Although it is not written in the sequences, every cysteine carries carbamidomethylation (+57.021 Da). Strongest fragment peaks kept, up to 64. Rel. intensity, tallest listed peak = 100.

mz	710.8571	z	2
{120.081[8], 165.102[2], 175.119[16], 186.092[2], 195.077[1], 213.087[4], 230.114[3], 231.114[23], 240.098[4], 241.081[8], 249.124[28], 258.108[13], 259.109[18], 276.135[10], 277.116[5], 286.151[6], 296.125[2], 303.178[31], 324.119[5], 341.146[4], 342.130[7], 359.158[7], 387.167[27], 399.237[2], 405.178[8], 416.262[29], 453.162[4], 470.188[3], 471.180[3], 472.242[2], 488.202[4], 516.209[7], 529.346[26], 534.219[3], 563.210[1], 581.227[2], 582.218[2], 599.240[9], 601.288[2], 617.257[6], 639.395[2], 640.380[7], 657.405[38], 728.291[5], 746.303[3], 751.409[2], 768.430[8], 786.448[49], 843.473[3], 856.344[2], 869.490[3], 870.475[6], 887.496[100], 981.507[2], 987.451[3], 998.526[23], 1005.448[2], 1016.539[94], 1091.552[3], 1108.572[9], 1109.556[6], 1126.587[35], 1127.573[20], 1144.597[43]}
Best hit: EFQETEQLIQR
ID confidence: very strong, 99%
Chemical formula: C61H97N17O22 | Calculated monoisotopic mass: 1419.6994 Da | Precursor error: +0.2 ppm | Matched intensity: 85% | Bonds covered: 9 of 10 | Neutral mass: 1419.700 Da | Order not fixed by the main ion series: E1-F2
Assignments:
ion	m/z
y7	887.50
y8	1016.54
y6	786.45
y9	1144.60
y5	657.41
y9-H2O	1126.59
y2	303.18
y3	416.26
a2	249.12
b3-H2O	387.17
y4	529.35
y8-H2O	998.53
y9-NH3	1127.57
b2-H2O	259.11
y1	175.12
internal QE	258.11
internal FQ	276.14
b3	405.18
imm(F)	120.08
y5-NH3	640.38
b4-H2O	516.21
internal QET	359.16
b5-H2O	617.26
y7-NH3	870.48
y2-NH3	286.15
b2	277.12
internal QET-H2O	341.15
internal QETE	488.20
internal QE-H2O	240.10
internal QE-CO	230.11
b6-H2O	746.30
b4	534.22
b8-H2O	987.45
y7-H2O	869.49
y3-NH3	399.24
internal TEQL	472.24
b8	1005.45

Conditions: Organisms in this study: Spodoptera frugiperda and Trichoplusia ni. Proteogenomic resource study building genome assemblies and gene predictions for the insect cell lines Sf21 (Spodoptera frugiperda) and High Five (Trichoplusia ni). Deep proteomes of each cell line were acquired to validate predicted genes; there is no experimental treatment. Experimental condition: strain: High Five; material: cells; extract: tryptic peptides, high pH reversed-phase prefractionated; method: MaxQuant Andromeda peak list, HCD FTMS. The peptides come from proteins digested with trypsin. Multiply charged fragments may be listed at their singly charged m/z, since the data were charge-deconvoluted.